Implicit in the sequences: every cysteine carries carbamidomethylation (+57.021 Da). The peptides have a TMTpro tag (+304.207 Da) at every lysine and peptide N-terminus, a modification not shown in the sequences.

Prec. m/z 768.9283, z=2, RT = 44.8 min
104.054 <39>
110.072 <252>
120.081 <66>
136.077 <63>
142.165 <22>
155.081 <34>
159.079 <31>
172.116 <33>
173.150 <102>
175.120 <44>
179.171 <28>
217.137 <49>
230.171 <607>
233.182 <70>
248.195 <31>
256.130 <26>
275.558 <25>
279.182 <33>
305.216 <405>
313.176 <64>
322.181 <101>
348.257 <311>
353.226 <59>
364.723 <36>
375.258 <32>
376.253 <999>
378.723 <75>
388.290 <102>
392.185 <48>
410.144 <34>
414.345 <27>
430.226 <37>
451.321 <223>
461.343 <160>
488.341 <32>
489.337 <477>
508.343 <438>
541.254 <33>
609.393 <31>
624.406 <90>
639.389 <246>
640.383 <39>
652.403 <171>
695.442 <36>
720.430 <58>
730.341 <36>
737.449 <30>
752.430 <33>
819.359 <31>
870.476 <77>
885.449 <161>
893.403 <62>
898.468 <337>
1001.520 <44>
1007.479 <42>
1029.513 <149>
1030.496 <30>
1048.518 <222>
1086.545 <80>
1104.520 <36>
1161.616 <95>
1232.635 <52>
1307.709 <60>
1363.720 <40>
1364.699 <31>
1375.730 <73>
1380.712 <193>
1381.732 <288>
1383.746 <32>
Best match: AIYDMMGK
Confidence: 99%
PTMs: only the fixed ones
Formula: C56[13C]14H115N11[15N]4O18S2
Precursor error: +5.4 ppm
Matched intensity: 60%
Bond coverage: 6 of 7
Residues whose order the peaks leave open: D4-M5
Fragment matches:
104.05	Imm-M
136.08	Imm-Y
305.22	tag ion
348.26	a1
376.25	b1
392.19	int. IYD
451.32	y1
461.34	a2
489.34	b2
508.34	y2
624.41	a3
639.39	y3
652.40	b3
870.48	a5
885.45	y5
898.47	b5
1001.52	a6
1029.51	b6
1030.50	y6-H2O
1048.52	y6
1086.55	b7
1161.62	y7

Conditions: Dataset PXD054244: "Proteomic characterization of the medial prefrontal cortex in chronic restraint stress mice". The origin of the sample is Mus musculus. The sample: material: medial prefrontal cortex. Protease for the digest: trypsin. Mass spectrometer: Orbitrap Fusion Lumos.